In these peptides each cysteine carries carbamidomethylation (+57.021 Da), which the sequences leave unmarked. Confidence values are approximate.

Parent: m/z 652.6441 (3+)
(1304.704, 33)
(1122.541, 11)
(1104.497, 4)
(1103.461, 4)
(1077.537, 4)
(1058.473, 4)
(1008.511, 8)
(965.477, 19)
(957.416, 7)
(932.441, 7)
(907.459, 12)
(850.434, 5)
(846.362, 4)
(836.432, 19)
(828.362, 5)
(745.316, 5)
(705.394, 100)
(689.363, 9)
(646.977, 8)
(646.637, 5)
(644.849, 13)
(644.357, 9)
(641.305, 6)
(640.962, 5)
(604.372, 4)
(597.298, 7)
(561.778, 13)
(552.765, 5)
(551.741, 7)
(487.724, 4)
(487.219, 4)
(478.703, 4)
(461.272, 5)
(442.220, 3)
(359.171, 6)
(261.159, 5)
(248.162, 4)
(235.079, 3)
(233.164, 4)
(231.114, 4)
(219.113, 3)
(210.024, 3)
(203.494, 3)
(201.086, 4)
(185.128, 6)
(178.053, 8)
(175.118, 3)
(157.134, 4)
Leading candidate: QFNKEDTQEMPFNVTK
Probability correct: 0.90
Lower-ranked matches: none
Modifications: none
Theoretical neutral mass: 1954.9095 Da
Share of listed intensity explained: 46%
Bonds covered: 5 of 15
Protein: NK13 (Serpinb6b, O08804)
Position in protein: 178-193
Measured neutral mass: 1954.910 Da
Residues the ladder does not order: Q1-Q8, P11-F12, N13-V14, T15-K16
Marked peaks:
mz,ion
248.16,y(2)
359.17,internal PFN
461.27,y(4)
487.22,b(8)-H2O++
487.72,b(8)-H2O++ iso1
551.74,b(9)-H2O++
646.64,precursor-H2O+++
646.98,precursor-H2O+++ iso1
705.39,y(6)
745.32,b(6)-NH3
836.43,y(7)
846.36,b(7)-NH3
965.48,y(8)
1103.46,b(9)-NH3

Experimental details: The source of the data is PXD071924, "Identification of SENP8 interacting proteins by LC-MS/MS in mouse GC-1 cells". The sample comes from Mus musculus. Recorded for this sample: strain: GC-1 spermatogonial cell line; material: cell lysate; genotype: Flag-SENP8 overexpression; extract: anti-Flag immunoprecipitation, in-gel digest. Digestion was done with trypsin. Run on Orbitrap Fusion Lumos. Fragment peaks have been charge-reduced to 1+ wherever their charge could be determined.